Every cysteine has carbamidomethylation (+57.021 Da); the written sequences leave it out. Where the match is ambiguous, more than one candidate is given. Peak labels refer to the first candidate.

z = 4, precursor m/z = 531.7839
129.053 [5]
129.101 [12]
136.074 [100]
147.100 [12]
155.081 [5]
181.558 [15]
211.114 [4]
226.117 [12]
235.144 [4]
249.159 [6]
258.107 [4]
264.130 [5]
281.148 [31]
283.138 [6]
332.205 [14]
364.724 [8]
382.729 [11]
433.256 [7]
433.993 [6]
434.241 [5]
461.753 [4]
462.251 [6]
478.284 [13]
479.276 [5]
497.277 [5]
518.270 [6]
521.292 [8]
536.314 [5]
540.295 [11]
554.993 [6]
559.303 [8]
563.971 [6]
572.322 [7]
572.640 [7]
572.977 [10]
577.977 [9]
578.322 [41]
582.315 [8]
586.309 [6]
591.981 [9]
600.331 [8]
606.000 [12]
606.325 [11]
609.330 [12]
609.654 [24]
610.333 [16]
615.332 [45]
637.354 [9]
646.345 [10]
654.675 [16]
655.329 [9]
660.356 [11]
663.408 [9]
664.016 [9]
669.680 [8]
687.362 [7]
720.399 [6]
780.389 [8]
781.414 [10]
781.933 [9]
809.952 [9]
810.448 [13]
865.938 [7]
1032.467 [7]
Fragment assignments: 281.15 y2 +YV; 478.28 b4; 663.41 b6 +GK; 332.21 b6++; 382.73 b7++ +T; 433.26 b8++ +T; 781.41 b13++; 521.29 b13+++; 809.95 b14++ +G; 540.30 b14+++; 572.64 b15+++ +P; 615.33 b16+++ +Q; 669.68 b17+++ +Y; 283.14 int. GPQ; 136.07 immonium Y; 572.98 b15+++ iso1; 810.45 b14++ iso1
Call: ARLHGKTTYEKYLGPQYV 99%
Mods: none
Molecular formula: C98H150N26O27
Calculated mass: 2123.1164 Da
Precursor mass error: -4.6 ppm
Explained intensity: 43%
Backbone bonds with an ion: 9 of 17
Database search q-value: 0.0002
Taxon: Homo sapiens

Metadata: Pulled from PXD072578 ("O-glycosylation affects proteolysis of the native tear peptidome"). Source organism: Homo sapiens. Tear proteins reduced (DTT) and alkylated (IAA), passed through 10 kDa filter; filtrate peptides desalted on Strata-X SPE; nanoLC on Ultimate3000 with Orbitrap Eclipse, HCD-product-dependent ETD/EThcD; Byonic search. Conditions of this sample: material: tear fluid; extract: endogenous peptides (10 kDa filtrate). Protease digestion: not performed. Fragmentation by HCD; spectra measured on Orbitrap Eclipse.